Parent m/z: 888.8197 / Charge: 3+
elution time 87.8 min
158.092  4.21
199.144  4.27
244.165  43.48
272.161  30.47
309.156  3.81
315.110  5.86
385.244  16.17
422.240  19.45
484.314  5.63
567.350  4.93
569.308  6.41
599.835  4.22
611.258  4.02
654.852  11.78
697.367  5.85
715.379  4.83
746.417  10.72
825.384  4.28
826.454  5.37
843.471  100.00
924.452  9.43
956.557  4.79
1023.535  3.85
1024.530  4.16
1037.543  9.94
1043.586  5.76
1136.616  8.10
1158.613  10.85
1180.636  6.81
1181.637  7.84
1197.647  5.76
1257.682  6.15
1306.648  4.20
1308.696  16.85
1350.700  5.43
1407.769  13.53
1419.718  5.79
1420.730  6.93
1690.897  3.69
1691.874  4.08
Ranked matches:
- [Carbamidomethyl]-TIIVTIVHDMQVVDSLPPNLFQK (confidence 65%)
Peak annotations: internal VV at 199.144, a2 at 244.165, b2 at 272.161, internal PPN at 309.156, b3 at 385.244, y3 at 422.240, b4 at 484.314, b5-H2O at 567.350, internal PPNLF at 569.308, b11^2+ at 654.852, internal PPNLFQ at 697.367, y6 at 746.417, y7 at 843.471, y8 at 956.557, y9 at 1043.586, y10 at 1158.613, b10 at 1180.636, b10 iso1 at 1181.637, y11 at 1257.682, b11 at 1308.696, b12 at 1407.769, b15-NH3 at 1691.874

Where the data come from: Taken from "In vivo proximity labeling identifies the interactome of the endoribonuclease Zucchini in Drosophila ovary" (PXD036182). This one is from Drosophila melanogaster. The sample: material: ovary; extract: streptavidin-enriched biotinylated peptides. Proteins were subjected to digestion with trypsin. Note that the data were acquired on Orbitrap Eclipse with HCD fragmentation.